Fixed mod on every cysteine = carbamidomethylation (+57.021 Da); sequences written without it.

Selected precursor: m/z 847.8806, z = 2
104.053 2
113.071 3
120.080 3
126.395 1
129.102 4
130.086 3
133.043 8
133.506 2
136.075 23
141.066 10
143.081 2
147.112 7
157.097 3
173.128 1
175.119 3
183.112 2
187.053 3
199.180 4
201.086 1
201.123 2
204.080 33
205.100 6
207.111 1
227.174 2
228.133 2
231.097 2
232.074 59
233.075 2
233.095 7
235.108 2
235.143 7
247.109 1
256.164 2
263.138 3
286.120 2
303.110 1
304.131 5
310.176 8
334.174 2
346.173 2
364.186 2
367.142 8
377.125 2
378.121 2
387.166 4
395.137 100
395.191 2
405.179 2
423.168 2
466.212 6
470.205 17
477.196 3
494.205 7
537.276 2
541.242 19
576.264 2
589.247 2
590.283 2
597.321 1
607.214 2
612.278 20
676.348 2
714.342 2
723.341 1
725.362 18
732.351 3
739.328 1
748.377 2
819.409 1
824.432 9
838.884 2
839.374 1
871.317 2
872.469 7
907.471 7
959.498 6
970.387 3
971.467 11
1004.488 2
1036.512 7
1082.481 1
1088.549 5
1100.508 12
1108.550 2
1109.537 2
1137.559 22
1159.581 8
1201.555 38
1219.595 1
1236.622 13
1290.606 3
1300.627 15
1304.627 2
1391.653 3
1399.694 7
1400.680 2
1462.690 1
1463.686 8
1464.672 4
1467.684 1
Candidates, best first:
#1 CAYVTEM(ox)VLAACYK 0.99
Elemental formula: C73H115N17O23S3 | Intensity explained: 79% | Backbone bonds with an ion: 12 of 13 | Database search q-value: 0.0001 | Protein match: Fructose-bisphosphate aldolase (AXG93_4324s1250, A0A176VZW8)
Interpreted peaks:
imm. M	104.053
y1-H2O+	129.102
y1-NH3+	130.086
a1+	133.043
imm. Y	136.075
int. AA	143.081
y1+	147.112
int. VT-CO	173.128
int. VT-H2O	183.112
int. VT	201.123
a2+	204.080
int. AY-CO	207.111
int. TE	231.097
b2+	232.074
int. AY	235.108
int. YV-CO	235.143
int. M(ox)V	247.109
int. LAA	256.164
int. YV	263.138
int. AAC	303.110
y2+	310.176
int. AYV	334.174
int. YVT-H2O	346.173
int. YVT	364.186
a3+	367.142
b3-H2O+	377.125
b3+	395.137
a4+	466.212
y3+	470.205
int. VTEM(ox)	477.196
b4+	494.205
y4+	541.242
y5+	612.278
y12-H2O++	723.341
y6+	725.362
y12++	732.351
y7+	824.432
precursor-NH3++	839.374
y8-CH4SO+	907.471
y8+	971.467
y9-CH4SO+	1036.512
y9+	1100.508
y10-CH4SO+	1137.559
y10+	1201.555
y11-CH4SO+	1236.622
y11+	1300.627
y12-CH4SO+	1399.694
y12+	1463.686

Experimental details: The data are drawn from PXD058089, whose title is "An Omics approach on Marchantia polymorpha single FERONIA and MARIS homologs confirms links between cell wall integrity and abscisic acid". The biological source of the sample is Marchantia polymorpha. Sample details: run type: fraction series; material: thallus with rhizoids; pooled conditions: Tak-1, Tak-2, Mpfer-1, Mpmri-1; extract: strong cation exchange fractionation; fraction: SCX fraction 5. Digestion was done with trypsin. The instrument was Q Exactive Plus, and the fragmentation method was HCD.